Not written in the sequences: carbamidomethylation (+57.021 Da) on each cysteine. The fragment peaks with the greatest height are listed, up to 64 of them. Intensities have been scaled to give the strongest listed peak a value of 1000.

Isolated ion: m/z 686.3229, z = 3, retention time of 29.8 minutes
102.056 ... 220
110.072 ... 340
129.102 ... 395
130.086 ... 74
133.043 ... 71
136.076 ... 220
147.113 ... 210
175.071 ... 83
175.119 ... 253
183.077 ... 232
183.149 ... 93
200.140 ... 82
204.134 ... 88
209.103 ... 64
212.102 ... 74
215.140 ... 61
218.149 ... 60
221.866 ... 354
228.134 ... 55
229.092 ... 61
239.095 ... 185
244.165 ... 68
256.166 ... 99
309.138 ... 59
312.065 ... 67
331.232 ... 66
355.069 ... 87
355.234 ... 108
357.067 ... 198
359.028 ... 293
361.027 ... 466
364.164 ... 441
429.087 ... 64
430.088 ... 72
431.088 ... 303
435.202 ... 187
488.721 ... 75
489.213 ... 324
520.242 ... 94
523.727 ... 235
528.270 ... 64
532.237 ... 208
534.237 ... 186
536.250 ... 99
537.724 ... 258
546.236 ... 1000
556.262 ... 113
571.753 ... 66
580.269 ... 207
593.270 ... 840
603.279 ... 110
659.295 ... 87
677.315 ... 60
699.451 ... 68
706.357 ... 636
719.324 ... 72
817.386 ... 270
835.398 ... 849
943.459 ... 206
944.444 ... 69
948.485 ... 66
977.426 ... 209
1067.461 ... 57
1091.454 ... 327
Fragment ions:
y1: 147.113
y2: 204.134
y3: 364.164
y4: 435.202
y5: 536.250
y6: 593.270
y7: 706.357
y8: 835.398
y9: 948.485
y1-H2O: 129.102
y1-NH3: 130.086
y8-H2O: 817.386
y11-NH3^2+: 580.269
b2-H2O: 183.077
b5-H2O: 556.262
b6-H2O: 719.324
b9-H2O: 977.426
b9-H2O^2+: 489.213
b10-H2O^2+: 546.236
int. NI-CO: 200.140
int. NI: 228.134
int. NN: 229.092
immonium E: 102.056
immonium H: 110.072
immonium C(cam): 133.043
immonium Y: 136.076
Likeliest peptide: (+42.01)-TGVHHYSGNNIELGTACGK
Match confidence: 99%
Chemical formula: C86H133N27O30S
Intensity explained: 58%
Protein match: Large ribosomal subunit protein eL30 (RPL30, P62888)
Measured neutral mass: 2055.947 Da
Stretches of unproven order: T1-N10

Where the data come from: Sample origin: Homo sapiens. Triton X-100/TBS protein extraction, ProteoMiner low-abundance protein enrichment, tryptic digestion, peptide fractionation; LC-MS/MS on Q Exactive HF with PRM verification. Recorded for this sample: material: liver tissue; method: LC-MS/MS, Q Exactive HF. Proteolytic enzyme: trypsin. Fragmentation method: HCD.